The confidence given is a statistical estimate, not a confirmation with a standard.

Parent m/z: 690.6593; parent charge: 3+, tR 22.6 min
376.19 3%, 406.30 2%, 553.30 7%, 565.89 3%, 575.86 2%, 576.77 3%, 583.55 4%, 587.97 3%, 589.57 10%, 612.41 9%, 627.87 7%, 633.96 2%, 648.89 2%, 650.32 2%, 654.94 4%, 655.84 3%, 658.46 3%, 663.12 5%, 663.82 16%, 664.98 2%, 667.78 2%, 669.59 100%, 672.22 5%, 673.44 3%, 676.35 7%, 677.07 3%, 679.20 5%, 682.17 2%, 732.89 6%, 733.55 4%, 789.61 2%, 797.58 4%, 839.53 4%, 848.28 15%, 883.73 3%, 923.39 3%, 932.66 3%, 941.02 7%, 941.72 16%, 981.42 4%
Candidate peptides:
1) (ac)-M(ox)DATELKNKGNQEFSSGR | very high, 99%
PTMs: acetylation on the N-terminus and oxidation on M1
Formula: C84H136N26O33S
Precursor mass error: +3.7 ppm
Taxon: Trypanosoma brucei
Neutral mass: 2068.956 Da
Peak assignments: 848.28 y15++; 589.57 y16+++; 612.41 y11++; 676.35 y12++; 941.02 y17++; 553.30 y5; 732.89 y13++; 797.58 y14++; 981.42 y9; 376.19 b3; 406.30 y4

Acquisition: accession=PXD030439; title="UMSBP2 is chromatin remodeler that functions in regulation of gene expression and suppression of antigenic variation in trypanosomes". Material from Trypanosoma brucei was analysed. The study examines whether the Trypanosoma brucei zinc-finger protein UMSBP2 acts as a chromatin remodeler. Proteins binding UMSBP2 were captured from cell lysate on an affinity column carrying UMSBP2, eluted with high salt, separated by SDS-PAGE, and gel bands were identified by LC-MS/MS. Sample conditions: material: cell lysate; treatment: affinity pull-down with TbUMSBP2 bait; extract: high-salt eluate, SDS-PAGE gel band, tryptic digest. Protein cleavage by trypsin. The spectra come from LTQ Orbitrap, and fragmentation was by CID. Fragments were measured at unit resolution, so match them within 0.5 m/z.